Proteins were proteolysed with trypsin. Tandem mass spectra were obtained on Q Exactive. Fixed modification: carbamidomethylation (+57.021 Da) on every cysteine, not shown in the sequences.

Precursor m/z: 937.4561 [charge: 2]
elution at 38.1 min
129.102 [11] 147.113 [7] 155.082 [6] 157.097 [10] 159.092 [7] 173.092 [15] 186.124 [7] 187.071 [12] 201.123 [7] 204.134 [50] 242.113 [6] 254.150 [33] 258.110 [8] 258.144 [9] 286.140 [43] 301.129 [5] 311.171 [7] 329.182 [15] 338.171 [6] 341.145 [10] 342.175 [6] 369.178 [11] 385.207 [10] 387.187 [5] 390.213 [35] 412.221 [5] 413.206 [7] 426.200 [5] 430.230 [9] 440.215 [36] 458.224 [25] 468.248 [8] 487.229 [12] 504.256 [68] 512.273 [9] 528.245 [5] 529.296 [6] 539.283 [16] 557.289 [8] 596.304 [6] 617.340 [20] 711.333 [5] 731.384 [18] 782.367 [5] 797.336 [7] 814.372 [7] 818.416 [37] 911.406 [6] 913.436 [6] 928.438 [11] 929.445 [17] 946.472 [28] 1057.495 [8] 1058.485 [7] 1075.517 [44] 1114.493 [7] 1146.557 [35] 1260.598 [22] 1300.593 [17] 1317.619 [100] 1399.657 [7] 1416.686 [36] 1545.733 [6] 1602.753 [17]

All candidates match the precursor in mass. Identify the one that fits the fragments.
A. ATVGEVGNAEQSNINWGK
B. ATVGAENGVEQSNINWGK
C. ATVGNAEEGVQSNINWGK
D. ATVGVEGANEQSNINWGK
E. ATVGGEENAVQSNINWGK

Choice A, ATVGEVGNAEQSNINWGK.

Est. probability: 99%
Peak annotations: y1 = 147.113, y2 = 204.134, y3 = 390.213, y4 = 504.256, y5 = 617.340, y6 = 731.384, y7 = 818.416, y8 = 946.472, y9 = 1075.517, y10 = 1146.557, y11 = 1260.598, y12 = 1317.619, y13 = 1416.686, y14 = 1545.733, y15 = 1602.753, b2 = 173.092, b4 = 329.182, b5 = 458.224, b6 = 557.289, b10 = 928.438, y1-H2O = 129.102, y2-H2O = 186.124, y4-NH3 = 487.229, y8-NH3 = 929.445, y9-NH3 = 1058.485, y12-NH3 = 1300.593, y13-NH3 = 1399.657, b2-H2O = 155.082, b3-H2O = 254.150, b4-H2O = 311.171, b5-H2O = 440.215, b6-H2O = 539.283, b7-H2O = 596.304, b8-NH3 = 711.333, b9-NH3 = 782.367, b10-NH3 = 911.406, a5 = 430.230, a6 = 529.296, int(VG) = 157.097, int(GE) = 187.071, int(TV) = 201.123, int(EQ) = 258.110, int(TVG) = 258.144, int(VGE) = 286.140, int(NW) = 301.129, int(NIN) = 342.175, int(VGEV) = 385.207, int(TVGE) = 387.187, W immonium = 159.092